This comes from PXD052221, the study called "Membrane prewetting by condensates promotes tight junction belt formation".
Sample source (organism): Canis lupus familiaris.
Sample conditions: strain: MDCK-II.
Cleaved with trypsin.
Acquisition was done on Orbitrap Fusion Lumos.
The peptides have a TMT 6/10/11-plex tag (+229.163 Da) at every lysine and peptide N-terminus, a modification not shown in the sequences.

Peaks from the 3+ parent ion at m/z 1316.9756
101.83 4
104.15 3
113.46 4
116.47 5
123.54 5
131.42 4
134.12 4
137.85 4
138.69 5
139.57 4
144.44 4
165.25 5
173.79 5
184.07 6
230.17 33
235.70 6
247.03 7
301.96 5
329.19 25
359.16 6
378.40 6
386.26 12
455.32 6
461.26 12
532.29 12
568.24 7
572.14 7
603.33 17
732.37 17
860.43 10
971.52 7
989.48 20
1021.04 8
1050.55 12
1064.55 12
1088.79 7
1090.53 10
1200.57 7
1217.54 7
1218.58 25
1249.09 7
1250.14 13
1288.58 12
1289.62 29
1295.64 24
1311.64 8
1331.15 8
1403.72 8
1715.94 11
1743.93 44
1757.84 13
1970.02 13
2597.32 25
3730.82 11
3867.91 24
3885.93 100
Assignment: SGSAAEQETQAPKPEASPSVSVAASTEQQEDM[Oxidation]AR (90%)
Molecular formula: C156[13C]8H268N44[15N]2O64S | Monoisotopic mass: 3947.9060 Da | Precursor mass error: -0.3 ppm | Matched intensity: 55% | Backbone bonds with an ion: 14 of 33 | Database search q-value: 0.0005 | From protein: Serine/threonine-protein kinase MRCK beta (CDC42BPB, A0A8C0S663) | Residues the ladder does not order: S1-S3, P12-K13, P14-E15, P18-V22, A23-R34
Peak assignments:
  1743.93 b13
  230.17 cleaved tag
  1289.62 b11
  329.19 y3-64
  2597.32 b22
  1218.58 b10
  1295.64 p-64(3+)
  989.48 b8
  603.33 b5
  732.37 b6
  1757.84 y17-64
  1970.02 b15
  532.29 b4
  461.26 b3
  1064.55 b17(2+)
  1288.58 y12-64
  1715.94 a13
  860.43 b7
  1090.53 b9
  1021.04 b16(2+)
  1217.54 y11-64
  1200.57 b10-18
  359.16 internal QET